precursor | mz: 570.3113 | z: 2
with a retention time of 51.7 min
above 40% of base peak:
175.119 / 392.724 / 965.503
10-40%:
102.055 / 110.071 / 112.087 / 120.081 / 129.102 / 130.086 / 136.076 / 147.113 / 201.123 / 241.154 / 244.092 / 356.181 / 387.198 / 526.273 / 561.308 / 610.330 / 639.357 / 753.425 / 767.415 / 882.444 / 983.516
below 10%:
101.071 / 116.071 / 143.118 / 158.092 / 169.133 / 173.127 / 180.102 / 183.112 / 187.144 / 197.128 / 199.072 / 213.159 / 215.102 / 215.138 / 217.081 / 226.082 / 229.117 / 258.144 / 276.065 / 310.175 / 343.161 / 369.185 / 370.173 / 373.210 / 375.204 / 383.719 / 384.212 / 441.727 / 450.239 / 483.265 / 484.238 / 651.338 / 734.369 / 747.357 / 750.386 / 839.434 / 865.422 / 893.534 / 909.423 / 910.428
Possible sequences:
1) [+27.9949]-IVDQIRPDR (prob. 85%)
Theoretical neutral mass: 1138.6095 Da
Precursor error: -1.2 ppm
Bond coverage: 5 of 8
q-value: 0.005
Precursor neutral mass: 1138.608 Da
Marked peaks: 101.07 immonium Q | 112.09 immonium R-NH3 | 158.09 y1-NH3 | 175.12 y1 | 213.16 a2 | 215.10 int VD | 241.15 b2 | 244.09 int DQ | 343.16 int VDQ | 356.18 b3 | 369.19 y3-H2O | 370.17 y3-NH3 | 383.72 y6-H2O^2 | 384.21 y6-NH3^2 | 387.20 y3 | 392.72 y6^2 | 441.73 y7-NH3^2 | 450.24 y7^2 | 484.24 b4 | 526.27 y4-NH3 | 561.31 parent-H2O^2 | 639.36 y5-NH3 | 753.43 b6 | 767.42 y6-NH3 | 882.44 y7-NH3 | 965.50 b8

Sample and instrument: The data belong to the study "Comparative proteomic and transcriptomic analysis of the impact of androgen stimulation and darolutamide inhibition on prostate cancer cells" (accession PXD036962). Species sampled: Homo sapiens. Conditions of this sample: strain: VCaP; material: prostate cancer cell line. Proteins were proteolysed with trypsin. Spectra were acquired by HCD fragmentation; the instrument was Q Exactive Plus.